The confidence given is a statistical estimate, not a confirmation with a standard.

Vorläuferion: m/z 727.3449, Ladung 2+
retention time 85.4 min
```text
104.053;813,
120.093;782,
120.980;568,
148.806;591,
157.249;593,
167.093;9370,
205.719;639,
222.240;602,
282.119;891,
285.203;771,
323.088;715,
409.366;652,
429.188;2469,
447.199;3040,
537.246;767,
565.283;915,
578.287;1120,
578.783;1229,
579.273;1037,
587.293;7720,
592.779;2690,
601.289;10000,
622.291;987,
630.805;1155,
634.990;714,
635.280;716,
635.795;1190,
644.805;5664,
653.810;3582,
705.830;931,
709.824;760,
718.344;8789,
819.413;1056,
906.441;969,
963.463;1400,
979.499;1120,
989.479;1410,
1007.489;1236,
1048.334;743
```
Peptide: KRENYQSTH(cam)SF
Confidence: high
Also possible: nothing close
Chemical formula: C62H92N20O21 | Error: +0.5 ppm | Matched intensity: 52% | Bonds covered: 6 of 10 | Order taken from the database: K1-R2, E3-Q6
Fragment ions: 601.289 b9++, 718.344 precursor-H2O++, 644.805 b10++, 447.199 y3, 592.779 b9-NH3++, 429.188 y3-H2O, 989.479 b8-H2O, 1007.489 b8, 635.795 b10-H2O++, 979.499 a8, 819.413 b6, 906.441 b7, 282.119 int(H(cam)S), 285.203 b2, 635.280 y5

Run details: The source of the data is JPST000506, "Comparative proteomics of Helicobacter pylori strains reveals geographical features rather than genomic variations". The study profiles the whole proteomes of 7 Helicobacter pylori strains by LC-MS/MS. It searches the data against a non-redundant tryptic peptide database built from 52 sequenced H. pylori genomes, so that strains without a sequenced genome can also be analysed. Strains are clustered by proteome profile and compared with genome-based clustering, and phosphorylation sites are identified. The sample: organism: Helicobacter pylori. The digest was prepared with trypsin.